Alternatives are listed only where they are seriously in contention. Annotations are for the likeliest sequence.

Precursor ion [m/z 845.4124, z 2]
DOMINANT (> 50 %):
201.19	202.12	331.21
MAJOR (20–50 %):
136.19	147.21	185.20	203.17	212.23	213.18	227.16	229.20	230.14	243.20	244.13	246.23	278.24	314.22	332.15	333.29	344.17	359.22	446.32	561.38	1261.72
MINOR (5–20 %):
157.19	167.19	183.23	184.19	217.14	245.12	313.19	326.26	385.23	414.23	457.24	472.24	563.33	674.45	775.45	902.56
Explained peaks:
- 147.21: y1 +K
- 246.23: y2 +V
- 333.29: y3 +S
- 446.32: y4 +L
- 561.38: y5 +D
- 674.45: y6 +I
- 902.56: y8 +LD
- 202.12: b2 +SN
- 331.21: b3 +E
- 229.20: y2-NH3
- 185.20: b2-NH3
- 313.19: b3-H2O
- 314.22: b3-NH3
First choice: SNEVDQDLDIDLSVK
Reliability: 99%
Modified residues: none; Calculated monoisotopic mass: 1688.8105 Da; Intensity explained: 43%; Backbone bonds with an ion: 9 of 14; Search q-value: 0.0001; Protein match: Apolipophorins (LOC408961, A0A7M7SQ18); Measured neutral mass: 1688.810 Da; Order taken from the database: S1-N2, V4-D7, L8-D9

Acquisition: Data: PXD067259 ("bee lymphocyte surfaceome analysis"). The sample was sourced from Apis mellifera. Recorded for this sample: material: hemocytes; extract: cell-surface tryptic shaving peptides. The protein sample was treated with trypsin for digestion. Fragment spectra were generated by HCD and measured on Orbitrap Exploris 240. The fragment scans are low resolution (about ±0.5 m/z).